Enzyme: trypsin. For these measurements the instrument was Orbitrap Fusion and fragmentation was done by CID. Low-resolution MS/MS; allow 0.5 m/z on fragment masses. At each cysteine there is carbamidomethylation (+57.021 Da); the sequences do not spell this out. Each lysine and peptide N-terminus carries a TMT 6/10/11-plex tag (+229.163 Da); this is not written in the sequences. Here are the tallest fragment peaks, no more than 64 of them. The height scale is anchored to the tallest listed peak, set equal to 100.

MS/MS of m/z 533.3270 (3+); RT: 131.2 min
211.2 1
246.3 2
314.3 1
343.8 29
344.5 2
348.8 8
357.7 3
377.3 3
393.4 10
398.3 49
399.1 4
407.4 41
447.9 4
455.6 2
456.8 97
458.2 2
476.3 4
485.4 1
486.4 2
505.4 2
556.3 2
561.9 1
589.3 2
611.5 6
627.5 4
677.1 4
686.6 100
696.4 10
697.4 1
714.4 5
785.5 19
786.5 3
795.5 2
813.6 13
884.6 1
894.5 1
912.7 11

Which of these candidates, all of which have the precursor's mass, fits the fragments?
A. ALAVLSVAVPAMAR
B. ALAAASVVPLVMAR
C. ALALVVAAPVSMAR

The answer is B. Matched ions (b and y): 7 for A, 16 for B and 4 for C.

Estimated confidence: 0.99
Labelled peaks:
| m/z | ion |
|---|---|
| 377.3 | y3+ |
| 476.3 | y4+ |
| 686.6 | y6+ |
| 343.8 | y6++ |
| 785.5 | y7+ |
| 393.4 | y7++ |
| 884.6 | y8+ |
| 627.5 | b5+ |
| 714.4 | b6+ |
| 813.6 | b7+ |
| 407.4 | b7++ |
| 912.7 | b8+ |
| 456.8 | b8++ |
| 611.5 | b11++ |
| 677.1 | b12++ |
| 696.4 | b6-H2O+ |
| 398.3 | b7-H2O++ |
| 447.9 | b8-H2O++ |
| 697.4 | b6-H2O+ M+1 |
| 786.5 | y7+ M+1 |